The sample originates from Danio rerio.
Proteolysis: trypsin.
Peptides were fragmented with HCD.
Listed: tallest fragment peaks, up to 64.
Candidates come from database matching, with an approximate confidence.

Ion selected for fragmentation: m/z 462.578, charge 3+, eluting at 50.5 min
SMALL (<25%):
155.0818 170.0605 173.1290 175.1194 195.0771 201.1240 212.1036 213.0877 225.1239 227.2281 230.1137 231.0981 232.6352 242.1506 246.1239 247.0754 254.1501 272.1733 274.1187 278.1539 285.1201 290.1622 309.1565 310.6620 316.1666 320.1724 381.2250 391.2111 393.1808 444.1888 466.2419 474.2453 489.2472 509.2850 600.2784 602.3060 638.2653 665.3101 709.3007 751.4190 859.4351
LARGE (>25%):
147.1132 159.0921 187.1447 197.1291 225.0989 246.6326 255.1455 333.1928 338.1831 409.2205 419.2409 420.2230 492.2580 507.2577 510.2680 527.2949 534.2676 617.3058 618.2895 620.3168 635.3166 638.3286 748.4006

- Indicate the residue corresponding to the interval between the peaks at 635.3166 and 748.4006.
  The gap comes to 113.0840. The residue that fits is leucine or isoleucine (L/I), residue mass 113.0841.

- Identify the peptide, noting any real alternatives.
  - HSLATQLQSSWK | 99%

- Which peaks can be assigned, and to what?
  147.1132  y1
333.1928  y2
420.2230  y3
507.2577  y4
635.3166  y5
748.4006  y6
225.0989  b2
338.1831  b3
409.2205  b4
510.2680  b5
638.3286  b6
751.4190  b7
620.3168  b11^2
316.1666  y2-NH3
489.2472  y4-H2O
617.3058  y5-H2O
618.2895  y5-NH3
309.1565  y5-H2O^2
859.4351  y7-NH3
320.1724  b3-H2O
391.2111  b4-H2O
492.2580  b5-H2O
246.6326  b5-H2O^2
310.6620  b6-H2O^2
381.2250  a4
173.1290  int SL-CO
201.1240  int SL
212.1036  int TQ-H2O
230.1137  int TQ
242.1506  int QL
246.1239  int SW-CO
274.1187  int SW
159.0921  W immonium

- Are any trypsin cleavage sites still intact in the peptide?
  The peptide contains none.

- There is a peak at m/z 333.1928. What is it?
  The ion observed at m/z 333.1928 is y2. It represents the last 2 residues (WK), charge 1+.

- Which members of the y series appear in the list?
  y1, y2, y3, y4, y5 and y6.